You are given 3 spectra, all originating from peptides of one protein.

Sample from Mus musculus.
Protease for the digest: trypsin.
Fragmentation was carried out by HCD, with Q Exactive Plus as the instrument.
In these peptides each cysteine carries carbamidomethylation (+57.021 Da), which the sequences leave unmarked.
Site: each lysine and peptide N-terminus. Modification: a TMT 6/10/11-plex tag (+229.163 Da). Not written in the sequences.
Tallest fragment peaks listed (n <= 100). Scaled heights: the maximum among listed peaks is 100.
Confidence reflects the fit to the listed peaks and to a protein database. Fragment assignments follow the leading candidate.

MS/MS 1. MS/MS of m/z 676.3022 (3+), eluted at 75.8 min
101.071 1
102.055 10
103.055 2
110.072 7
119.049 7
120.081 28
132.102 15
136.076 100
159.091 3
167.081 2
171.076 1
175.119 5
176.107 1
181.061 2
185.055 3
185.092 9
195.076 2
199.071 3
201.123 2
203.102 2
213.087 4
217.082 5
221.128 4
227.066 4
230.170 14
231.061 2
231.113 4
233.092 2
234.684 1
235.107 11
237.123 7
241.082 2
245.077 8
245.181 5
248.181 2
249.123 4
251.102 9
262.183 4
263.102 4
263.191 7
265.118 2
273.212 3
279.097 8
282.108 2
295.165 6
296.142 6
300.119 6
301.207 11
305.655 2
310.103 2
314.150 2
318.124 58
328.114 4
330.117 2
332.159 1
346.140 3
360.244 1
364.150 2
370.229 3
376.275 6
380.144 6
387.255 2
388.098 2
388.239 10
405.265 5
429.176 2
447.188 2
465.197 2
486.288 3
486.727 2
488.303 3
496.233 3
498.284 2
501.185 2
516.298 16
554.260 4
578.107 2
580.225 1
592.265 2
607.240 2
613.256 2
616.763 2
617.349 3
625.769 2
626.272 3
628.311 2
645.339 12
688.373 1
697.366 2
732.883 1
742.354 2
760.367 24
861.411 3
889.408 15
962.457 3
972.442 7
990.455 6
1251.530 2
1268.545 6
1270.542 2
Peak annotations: {"101.071": "imm. Q", "102.055": "imm. E", "120.081": "imm. F", "132.102": "y1", "136.076": "imm. Y", "185.092": "internal-TT-H2O", "199.071": "internal-TD-H2O", "203.102": "internal-TT", "217.082": "internal-TD", "221.128": "internal-FT-CO", "227.066": "internal-ED-H2O", "230.170": "cleaved tag", "231.113": "internal-FT-H2O", "235.107": "internal-DF-CO", "237.123": "internal-TY-CO", "245.077": "internal-ED", "249.123": "internal-FT", "251.102": "internal-YD-CO", "263.102": "internal-DF", "265.118": "internal-TY", "273.212": "a1", "279.097": "internal-YD", "295.165": "y2", "301.207": "b1", "346.140": "internal-DFT-H2O", "360.244": "a2", "364.150": "internal-DFT", "370.229": "b2-H2O", "380.144": "internal-TYD", "388.239": "b2", "465.197": "internal-DFTT", "488.303": "a3", "498.284": "b3-H2O", "516.298": "b3", "617.349": "a4", "628.311": "b4-NH3", "645.339": "b4", "742.354": "b5-H2O", "760.367": "b5", "861.411": "a6", "889.408": "b6", "962.457": "a7", "972.442": "b7-H2O", "990.455": "b7", "1251.530": "b9-NH3", "1268.545": "b9"}
Peptide candidates:
- ASQEDETYDFTTDYI | very high

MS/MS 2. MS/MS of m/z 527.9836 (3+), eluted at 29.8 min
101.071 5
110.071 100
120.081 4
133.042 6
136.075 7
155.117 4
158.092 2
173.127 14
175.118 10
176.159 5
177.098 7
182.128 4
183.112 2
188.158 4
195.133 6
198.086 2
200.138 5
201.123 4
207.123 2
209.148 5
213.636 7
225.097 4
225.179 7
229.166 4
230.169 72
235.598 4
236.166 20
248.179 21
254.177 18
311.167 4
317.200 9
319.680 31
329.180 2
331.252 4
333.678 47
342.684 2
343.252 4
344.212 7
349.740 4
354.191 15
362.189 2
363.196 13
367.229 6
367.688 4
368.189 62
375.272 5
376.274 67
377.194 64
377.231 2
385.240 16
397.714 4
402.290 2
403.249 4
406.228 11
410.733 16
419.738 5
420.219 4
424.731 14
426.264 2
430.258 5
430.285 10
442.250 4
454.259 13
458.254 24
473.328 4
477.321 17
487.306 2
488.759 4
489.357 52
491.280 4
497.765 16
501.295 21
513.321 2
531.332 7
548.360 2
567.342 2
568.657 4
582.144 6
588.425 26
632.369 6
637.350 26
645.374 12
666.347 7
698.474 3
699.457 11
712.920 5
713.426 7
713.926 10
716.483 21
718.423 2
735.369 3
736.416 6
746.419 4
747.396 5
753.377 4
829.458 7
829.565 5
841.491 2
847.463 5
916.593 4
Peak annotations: {"101.071": "imm. Q", "110.071": "imm. H", "173.127": "internal-SI-CO", "183.112": "internal-SI-H2O", "201.123": "internal-SI", "225.097": "internal-HS", "230.169": "cleaved tag", "311.167": "internal-SIQ-H2O", "329.180": "internal-SIQ", "333.678": "b4++", "344.212": "b1", "368.189": "b5-H2O++", "376.274": "y1", "377.194": "b5++", "424.731": "b6-H2O++", "430.258": "a2", "458.254": "b2", "488.759": "b7-H2O++", "489.357": "y2", "497.765": "b7++", "501.295": "a3", "588.425": "y3", "666.347": "b4", "698.474": "y4-H2O", "699.457": "y4-NH3", "716.483": "y4", "735.369": "b5-H2O", "753.377": "b5", "829.565": "y5", "916.593": "y6"}
Peptide candidates:
- NNAHSIQVLK | very high

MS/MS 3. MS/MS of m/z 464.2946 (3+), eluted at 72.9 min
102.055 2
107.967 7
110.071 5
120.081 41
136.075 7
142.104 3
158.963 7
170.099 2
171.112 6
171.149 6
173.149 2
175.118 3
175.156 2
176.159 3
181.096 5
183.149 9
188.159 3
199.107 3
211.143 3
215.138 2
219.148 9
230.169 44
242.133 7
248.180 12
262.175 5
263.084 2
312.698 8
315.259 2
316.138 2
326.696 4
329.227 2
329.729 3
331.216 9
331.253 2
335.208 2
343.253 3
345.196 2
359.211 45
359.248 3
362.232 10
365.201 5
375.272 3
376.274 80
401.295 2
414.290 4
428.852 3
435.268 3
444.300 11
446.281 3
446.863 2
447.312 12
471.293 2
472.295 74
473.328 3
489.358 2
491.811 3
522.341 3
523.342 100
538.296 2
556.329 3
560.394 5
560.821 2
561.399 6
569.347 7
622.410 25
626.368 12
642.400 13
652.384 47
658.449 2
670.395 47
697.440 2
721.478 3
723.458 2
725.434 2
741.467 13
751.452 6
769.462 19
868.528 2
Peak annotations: {"102.055": "imm. E", "120.081": "imm. F", "171.112": "internal-PT-CO", "181.096": "internal-PT-H2O", "183.149": "internal-LP-CO", "199.107": "internal-PT", "211.143": "internal-LP", "230.169": "cleaved tag", "262.175": "y2++", "331.216": "a1", "359.211": "b1", "359.248": "y1-NH3", "376.274": "y1", "444.300": "a2", "472.295": "b2", "523.342": "y2", "569.347": "b3", "622.410": "y3", "642.400": "a4", "652.384": "b4-H2O", "670.395": "b4", "721.478": "y4", "741.467": "a5", "751.452": "b5-H2O", "769.462": "b5", "868.528": "b6"}
Peptide candidates:
- ELPTVVFK | very high

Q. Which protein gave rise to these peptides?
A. Guanine nucleotide-binding protein-like 3 (Gnl3, Q8CI11).

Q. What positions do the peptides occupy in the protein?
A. ELPTVVFK (196-203), NNAHSIQVLK (430-439), ASQEDETYDFTTDYI (524-538).

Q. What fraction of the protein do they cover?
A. The protein has 538 residues and they cover 33 of them (6%).